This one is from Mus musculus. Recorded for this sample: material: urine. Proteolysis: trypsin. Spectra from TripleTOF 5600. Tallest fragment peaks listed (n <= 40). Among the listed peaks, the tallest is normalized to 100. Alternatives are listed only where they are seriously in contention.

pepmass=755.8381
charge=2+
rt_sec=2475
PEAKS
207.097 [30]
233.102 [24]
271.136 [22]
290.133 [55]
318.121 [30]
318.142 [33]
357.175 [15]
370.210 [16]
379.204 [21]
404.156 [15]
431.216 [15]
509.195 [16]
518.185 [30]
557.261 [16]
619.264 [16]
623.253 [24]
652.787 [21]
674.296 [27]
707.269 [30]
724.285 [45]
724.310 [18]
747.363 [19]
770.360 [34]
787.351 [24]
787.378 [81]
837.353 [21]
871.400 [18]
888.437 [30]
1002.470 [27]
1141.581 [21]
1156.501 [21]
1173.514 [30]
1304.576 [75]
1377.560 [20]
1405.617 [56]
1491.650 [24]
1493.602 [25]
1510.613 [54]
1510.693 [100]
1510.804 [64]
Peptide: MWIENITNGNMTS 0.99
Modifications: none
Elemental formula: C63H99N17O22S2
Calculated mass: 1509.6592 Da
Precursor mass error: +1.6 ppm
Explained intensity: 51%
Backbone bonds with an ion: 8 of 12
Neutral mass: 1509.662 Da
Residues the ladder does not order: M1-I3, E4-N5, G9-N10
Fragment matches: 207.097 -> y2, 509.195 -> y5, 623.253 -> y6, 724.285 -> y7, 431.216 -> b3, 674.296 -> b5, 787.378 -> b6, 888.437 -> b7, 1002.470 -> b8, 1173.514 -> b10, 1304.576 -> b11, 1405.617 -> b12, 707.269 -> y7-NH3, 770.360 -> b6-NH3, 871.400 -> b7-NH3, 1156.501 -> b10-NH3, 290.133 -> a2, 357.175 -> internal IEN, 404.156 -> internal GNMT